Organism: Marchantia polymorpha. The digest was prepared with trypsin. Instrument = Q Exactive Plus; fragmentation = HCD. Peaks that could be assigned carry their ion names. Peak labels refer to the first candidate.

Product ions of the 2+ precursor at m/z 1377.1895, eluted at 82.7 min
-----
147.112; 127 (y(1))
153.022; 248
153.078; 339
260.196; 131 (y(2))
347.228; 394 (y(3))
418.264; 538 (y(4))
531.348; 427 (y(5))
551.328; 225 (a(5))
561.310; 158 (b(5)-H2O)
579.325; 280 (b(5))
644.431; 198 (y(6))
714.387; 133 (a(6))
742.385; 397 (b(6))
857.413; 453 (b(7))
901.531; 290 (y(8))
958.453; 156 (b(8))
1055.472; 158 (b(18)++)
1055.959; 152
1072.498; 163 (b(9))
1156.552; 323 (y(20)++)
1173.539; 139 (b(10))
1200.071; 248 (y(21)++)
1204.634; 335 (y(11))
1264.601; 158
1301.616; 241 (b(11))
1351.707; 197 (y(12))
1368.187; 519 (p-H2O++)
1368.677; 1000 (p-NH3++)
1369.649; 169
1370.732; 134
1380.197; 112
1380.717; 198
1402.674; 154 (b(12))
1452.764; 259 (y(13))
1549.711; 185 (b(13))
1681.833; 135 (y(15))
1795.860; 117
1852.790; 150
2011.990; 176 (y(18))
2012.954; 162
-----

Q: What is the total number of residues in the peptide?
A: 24 residues.

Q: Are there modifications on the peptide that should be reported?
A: Negative.

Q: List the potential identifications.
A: ILQSHYDTNTQTFSTDQEILASLK - near certain

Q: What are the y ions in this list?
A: y1, y2, y3, y4, y5, y6, y8, y11, y12, y13, y15, y18, y20 and y21.

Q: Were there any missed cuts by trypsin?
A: Zero missed sites.

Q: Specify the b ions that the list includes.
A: b5, b6, b7, b8, b9, b10, b11, b12, b13 and b18.